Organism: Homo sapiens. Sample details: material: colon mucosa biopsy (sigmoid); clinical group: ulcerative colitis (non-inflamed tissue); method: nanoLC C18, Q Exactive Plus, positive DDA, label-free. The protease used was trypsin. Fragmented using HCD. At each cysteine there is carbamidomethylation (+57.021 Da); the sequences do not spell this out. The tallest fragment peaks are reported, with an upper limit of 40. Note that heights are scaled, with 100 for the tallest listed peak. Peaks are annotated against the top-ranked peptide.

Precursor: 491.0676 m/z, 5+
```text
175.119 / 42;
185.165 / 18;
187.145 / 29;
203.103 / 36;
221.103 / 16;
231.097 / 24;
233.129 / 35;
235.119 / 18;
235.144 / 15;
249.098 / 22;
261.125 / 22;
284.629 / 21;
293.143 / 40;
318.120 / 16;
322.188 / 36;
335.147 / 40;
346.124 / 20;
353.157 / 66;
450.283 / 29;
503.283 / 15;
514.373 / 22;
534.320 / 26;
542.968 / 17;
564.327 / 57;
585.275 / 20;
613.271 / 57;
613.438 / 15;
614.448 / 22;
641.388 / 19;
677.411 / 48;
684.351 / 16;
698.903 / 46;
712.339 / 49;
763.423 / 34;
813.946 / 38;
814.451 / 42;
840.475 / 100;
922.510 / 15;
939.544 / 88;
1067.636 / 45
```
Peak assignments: y1 175.12; internal-TE-CO 203.10; internal-TE 231.10; internal-PY-CO 233.13; internal-HP 235.12; internal-PY 261.13; y2 322.19; b3-H2O 335.15; internal-TED 346.12; b3 353.16; y3 450.28; y8++ 534.32; y13+++ 542.97; y4 564.33; a5 585.28; b5 613.27; y10++ 641.39; y5 677.41; a6 684.35; y11++ 698.90; b6 712.34; y12++ 763.42; y13++ 813.95; y13++ 13C 814.45; y6 840.48; y7-NH3 922.51; y7 939.54; y8 1067.64
Leading candidate: SQHPYVLTEDTLKVYLNKFR (99%)
PTMs: none | Chemical formula: C113H175N29O32 | Precursor error: +2.4 ppm | Share of listed intensity explained: 81% | Backbone bonds with an ion: 15 of 19 | Taxon: Homo sapiens | Observed mass: 2450.302 Da